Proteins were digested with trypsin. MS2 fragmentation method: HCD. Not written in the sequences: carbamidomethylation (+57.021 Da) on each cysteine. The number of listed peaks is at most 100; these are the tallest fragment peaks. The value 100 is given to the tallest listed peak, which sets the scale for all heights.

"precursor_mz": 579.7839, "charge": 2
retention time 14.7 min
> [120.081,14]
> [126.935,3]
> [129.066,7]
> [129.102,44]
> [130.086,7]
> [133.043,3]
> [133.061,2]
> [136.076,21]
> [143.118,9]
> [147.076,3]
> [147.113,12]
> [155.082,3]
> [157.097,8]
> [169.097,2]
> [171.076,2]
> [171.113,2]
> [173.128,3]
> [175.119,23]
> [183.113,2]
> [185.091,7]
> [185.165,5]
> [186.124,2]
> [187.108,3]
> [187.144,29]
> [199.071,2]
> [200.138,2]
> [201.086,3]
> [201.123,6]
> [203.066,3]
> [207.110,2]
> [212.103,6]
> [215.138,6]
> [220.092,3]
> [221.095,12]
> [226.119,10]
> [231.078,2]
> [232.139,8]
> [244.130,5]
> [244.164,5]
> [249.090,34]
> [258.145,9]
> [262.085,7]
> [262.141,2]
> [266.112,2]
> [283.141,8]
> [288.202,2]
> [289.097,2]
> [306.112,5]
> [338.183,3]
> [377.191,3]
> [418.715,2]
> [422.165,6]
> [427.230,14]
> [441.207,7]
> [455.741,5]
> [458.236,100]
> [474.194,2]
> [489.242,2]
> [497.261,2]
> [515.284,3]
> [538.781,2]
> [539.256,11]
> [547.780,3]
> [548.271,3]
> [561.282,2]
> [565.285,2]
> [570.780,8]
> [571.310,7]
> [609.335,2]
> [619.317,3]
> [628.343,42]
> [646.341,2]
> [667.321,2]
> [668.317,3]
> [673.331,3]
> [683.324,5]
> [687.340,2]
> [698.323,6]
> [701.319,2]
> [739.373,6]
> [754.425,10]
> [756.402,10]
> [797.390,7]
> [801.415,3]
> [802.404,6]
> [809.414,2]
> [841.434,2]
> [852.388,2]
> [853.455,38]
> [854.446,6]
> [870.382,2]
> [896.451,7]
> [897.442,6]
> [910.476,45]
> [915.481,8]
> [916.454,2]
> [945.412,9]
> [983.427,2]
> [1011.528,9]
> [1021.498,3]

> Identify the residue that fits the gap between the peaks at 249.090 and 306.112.
They sit 57.022 apart, and that matches glycine (G) (residue mass 57.021).

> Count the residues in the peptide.
Length: 11 residues.

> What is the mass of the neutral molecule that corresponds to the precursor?
Computed: 1157.553 Da. Method: (m/z − 1.00728) × 2.

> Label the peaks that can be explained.
175.119 -> y1; 458.236 -> y4; 628.343 -> y6; 756.402 -> y7; 853.455 -> y8; 427.230 -> y8 2+; 910.476 -> y9; 455.741 -> y9 2+; 1011.528 -> y10; 249.090 -> b2; 306.112 -> b3; 441.207 -> y4-NH3; 739.373 -> y7-NH3; 418.715 -> y8-NH3 2+; 497.261 -> y10-H2O 2+; 185.091 -> b2-CH4SO; 231.078 -> b2-H2O; 683.324 -> b7-H2O; 221.095 -> a2; 547.780 -> precursor-CH4SO 2+; 570.780 -> precursor-H2O 2+; 143.118 -> internal GI-CO; 155.082 -> internal GP; 171.113 -> internal GI; 226.119 -> internal PQ; 283.141 -> internal GPQ

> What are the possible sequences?
M[+15.9949]TGPQGIPGER
Assignment confidence: 99%

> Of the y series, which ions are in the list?
y1, y4, y6, y7, y8, y9 and y10.